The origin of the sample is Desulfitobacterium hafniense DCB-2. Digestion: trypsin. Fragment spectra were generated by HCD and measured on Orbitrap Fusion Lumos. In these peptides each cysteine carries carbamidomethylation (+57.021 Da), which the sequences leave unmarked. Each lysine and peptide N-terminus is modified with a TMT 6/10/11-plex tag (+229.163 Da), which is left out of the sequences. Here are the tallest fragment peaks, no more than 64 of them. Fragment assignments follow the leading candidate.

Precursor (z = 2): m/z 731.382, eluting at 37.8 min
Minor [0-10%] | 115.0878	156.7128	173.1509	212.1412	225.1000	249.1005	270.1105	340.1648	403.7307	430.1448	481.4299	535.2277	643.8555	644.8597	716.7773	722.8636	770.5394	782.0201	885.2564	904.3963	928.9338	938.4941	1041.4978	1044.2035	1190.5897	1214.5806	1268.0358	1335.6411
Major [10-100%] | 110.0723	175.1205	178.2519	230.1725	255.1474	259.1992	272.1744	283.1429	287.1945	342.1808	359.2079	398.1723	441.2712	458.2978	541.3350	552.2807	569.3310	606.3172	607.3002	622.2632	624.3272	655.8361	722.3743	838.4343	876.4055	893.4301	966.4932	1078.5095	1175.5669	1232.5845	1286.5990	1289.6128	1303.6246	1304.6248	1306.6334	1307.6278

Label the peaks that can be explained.
y1 +R (175.1205) | y2 +P (272.1744) | y3 +S (359.2079) | y5 +QH (624.3272) | y8 +PGD (893.4301) | y10 +GQ (1078.5095) | y11 +P (1175.5669) | b1 +G (287.1945) | b3 +PG (441.2712) | b4 +Q (569.3310) | b7 +PGD (838.4343) | b8 +Q (966.4932) | b9^2+ +H (552.2807) | b10 +S (1190.5897) | y2-NH3 (255.1474) | y3-NH3 (342.1808) | y5-H2O (606.3172) | y5-NH3 (607.3002) | y8-NH3 (876.4055) | a1 (259.1992) | a4 (541.3350) | a8 (938.4941) | p-H2O^2+ (722.3743) | p-NH3^2+ (722.8636) | int. HS (225.1000) | int. PGD (270.1105) | int. PGQ (283.1429) | int. GQPG (340.1648) | int. QPGD (398.1723) | int. PGDQH (535.2277) | int. PGDQHS (622.2632) | Imm-H (110.0723) | whole tag (230.1725)

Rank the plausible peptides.
GPGQPGDQHSPR (near certain)

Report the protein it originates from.
Uncharacterized protein (Dhaf_1004, B8FYH7), residues 71 to 82.